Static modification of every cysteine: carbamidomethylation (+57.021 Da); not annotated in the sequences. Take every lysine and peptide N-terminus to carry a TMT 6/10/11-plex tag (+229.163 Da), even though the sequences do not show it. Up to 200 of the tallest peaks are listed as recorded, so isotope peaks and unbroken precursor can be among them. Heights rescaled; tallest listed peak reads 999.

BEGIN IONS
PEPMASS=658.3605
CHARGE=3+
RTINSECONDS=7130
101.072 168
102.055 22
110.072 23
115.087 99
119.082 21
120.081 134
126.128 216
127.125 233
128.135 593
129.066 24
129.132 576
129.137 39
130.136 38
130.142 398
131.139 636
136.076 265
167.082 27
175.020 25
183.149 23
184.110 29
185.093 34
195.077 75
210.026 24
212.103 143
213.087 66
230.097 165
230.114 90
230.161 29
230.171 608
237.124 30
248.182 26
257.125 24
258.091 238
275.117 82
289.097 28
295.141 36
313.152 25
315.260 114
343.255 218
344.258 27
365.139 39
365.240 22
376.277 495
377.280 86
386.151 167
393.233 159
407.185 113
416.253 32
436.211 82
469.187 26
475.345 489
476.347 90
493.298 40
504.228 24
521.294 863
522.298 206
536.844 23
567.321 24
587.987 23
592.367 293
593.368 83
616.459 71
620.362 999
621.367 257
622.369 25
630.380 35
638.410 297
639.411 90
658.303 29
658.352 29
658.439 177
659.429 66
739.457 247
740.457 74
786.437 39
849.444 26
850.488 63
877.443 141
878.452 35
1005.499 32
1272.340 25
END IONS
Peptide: YQVPCQTQTYVK
Confidence: very high
PTMs: only the fixed ones | Precursor error: +5.2 ppm | Bond coverage: 9 of 11 | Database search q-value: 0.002
Fragment matches:
- 376.277: y1
- 475.345: y2
- 638.410: y3
- 739.457: y4
- 393.233: b1
- 521.294: b2
- 620.362: b3
- 877.443: b5
- 1005.499: b6
- 850.488: y5-NH3
- 365.240: a1
- 493.298: a2
- 592.367: a3
- 212.103: int QT-H2O
- 230.097: int PC-CO
- 230.114: int QT
- 258.091: int PC
- 289.097: int CQ
- 386.151: int PCQ
- 101.072: imm. Q
- 136.076: imm. Y
- 230.171: tag ion
- 126.128: reporter ion
- 127.125: reporter ion
- 128.135: reporter ion
- 129.132: reporter ion
- 129.137: reporter ion
- 130.136: reporter ion
- 130.142: reporter ion
- 131.139: reporter ion
- 377.280: y1 M+1
- 476.347: y2 M+1
- 522.298: b2 M+1
- 593.368: a3 M+1
- 621.367: b3 M+1
- 622.369: b3 M+2
- 639.411: y3 M+1
- 740.457: y4 M+1
- 878.452: b5 M+1

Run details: Enzyme: trypsin. Acquisition was done on Q Exactive HF.